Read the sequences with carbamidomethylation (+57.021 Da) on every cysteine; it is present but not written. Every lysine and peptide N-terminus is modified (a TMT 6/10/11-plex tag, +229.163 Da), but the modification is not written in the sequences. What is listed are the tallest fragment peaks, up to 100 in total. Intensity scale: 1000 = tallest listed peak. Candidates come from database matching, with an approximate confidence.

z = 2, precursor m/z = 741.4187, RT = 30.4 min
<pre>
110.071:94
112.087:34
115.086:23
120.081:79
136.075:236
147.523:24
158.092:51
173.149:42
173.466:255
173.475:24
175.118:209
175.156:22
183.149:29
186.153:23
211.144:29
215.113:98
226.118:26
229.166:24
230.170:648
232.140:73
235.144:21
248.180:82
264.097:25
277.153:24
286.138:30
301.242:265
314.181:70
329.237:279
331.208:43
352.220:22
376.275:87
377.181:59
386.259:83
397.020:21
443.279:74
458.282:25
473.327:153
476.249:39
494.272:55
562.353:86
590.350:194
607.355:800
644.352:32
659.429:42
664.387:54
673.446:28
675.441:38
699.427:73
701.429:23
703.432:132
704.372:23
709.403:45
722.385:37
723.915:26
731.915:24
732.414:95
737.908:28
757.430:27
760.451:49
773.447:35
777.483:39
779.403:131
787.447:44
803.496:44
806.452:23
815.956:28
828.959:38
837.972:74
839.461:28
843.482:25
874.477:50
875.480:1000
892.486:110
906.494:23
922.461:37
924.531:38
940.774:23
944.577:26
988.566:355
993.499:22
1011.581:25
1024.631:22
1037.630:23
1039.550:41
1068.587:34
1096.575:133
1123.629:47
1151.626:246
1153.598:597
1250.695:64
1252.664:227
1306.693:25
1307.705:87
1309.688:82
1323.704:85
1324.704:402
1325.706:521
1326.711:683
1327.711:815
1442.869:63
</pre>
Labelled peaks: 175.118 -> y1, 232.140 -> y2, 331.208 -> y3, 494.272 -> y4, 607.355 -> y5, 722.385 -> y6, 779.403 -> y7, 892.486 -> y8, 1039.550 -> y9, 1096.575 -> y10, 1153.598 -> y11, 329.237 -> b1, 386.259 -> b2, 443.279 -> b3, 590.350 -> b4, 703.432 -> b5, 760.451 -> b6, 875.480 -> b7, 988.566 -> b8, 1151.626 -> b9, 1250.695 -> b10, 1307.705 -> b11, 158.092 -> y1-NH3, 215.113 -> y2-NH3, 314.181 -> y3-NH3, 704.372 -> y6-H2O, 874.477 -> y8-H2O, 301.242 -> a1, 562.353 -> a4, 675.441 -> a5, 1123.629 -> a9, 732.414 -> parent-H2O^2+, 277.153 -> int. LY, 286.138 -> int. IGD, 112.087 -> Imm-R-NH3, 120.081 -> Imm-F, 136.075 -> Imm-Y, 230.170 -> intact tag
Candidate: VGGFIGDLYVGR
Conf.: very high
PTMs: only the fixed ones
Monoisotopic mass: 1480.8241 Da
Precursor error: -0.8 ppm
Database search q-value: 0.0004
Protein's organism: Chaetomium thermophilum

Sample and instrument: Organism(s): Thermochaetoides thermophila. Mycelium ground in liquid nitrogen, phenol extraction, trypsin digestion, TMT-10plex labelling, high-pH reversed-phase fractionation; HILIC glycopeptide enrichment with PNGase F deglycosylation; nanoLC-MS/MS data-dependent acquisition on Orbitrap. Conditions of this sample: strain: CGMCC 3.17990; material: mycelium; medium: CCM medium; time: 3 days growth; temperature: 30, 50 and 55 °C mixed in one TMT set; fraction: 2. The sample was digested using trypsin. Instrument: Q Exactive Plus, HCD.